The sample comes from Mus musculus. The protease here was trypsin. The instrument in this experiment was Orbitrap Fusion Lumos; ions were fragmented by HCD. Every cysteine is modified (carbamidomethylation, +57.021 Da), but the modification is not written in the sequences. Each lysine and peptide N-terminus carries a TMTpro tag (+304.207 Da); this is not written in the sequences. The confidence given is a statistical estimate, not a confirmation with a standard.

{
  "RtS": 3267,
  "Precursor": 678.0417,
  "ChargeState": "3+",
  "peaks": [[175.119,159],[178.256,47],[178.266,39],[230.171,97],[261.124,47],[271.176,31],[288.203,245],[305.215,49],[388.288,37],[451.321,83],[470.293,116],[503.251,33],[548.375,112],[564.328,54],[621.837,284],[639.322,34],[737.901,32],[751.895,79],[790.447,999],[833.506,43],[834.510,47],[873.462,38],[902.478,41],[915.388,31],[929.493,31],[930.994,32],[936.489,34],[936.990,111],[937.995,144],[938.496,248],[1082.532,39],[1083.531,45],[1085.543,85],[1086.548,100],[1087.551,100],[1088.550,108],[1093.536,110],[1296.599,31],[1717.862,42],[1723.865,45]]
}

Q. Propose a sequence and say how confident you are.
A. KSDGMDPYIELR 0.99

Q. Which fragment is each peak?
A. {"790.447": "y6", "621.837": "b6^2", "288.203": "y2", "175.119": "y1", "470.293": "b3^2", "1093.536": "y9", "751.895": "b8^2", "564.328": "b5^2", "305.215": "intact tag", "261.124": "internal PY", "503.251": "internal PYIE", "271.176": "y2-NH3", "929.493": "b11^2"}

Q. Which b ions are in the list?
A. b3, b5, b6, b8 and b11.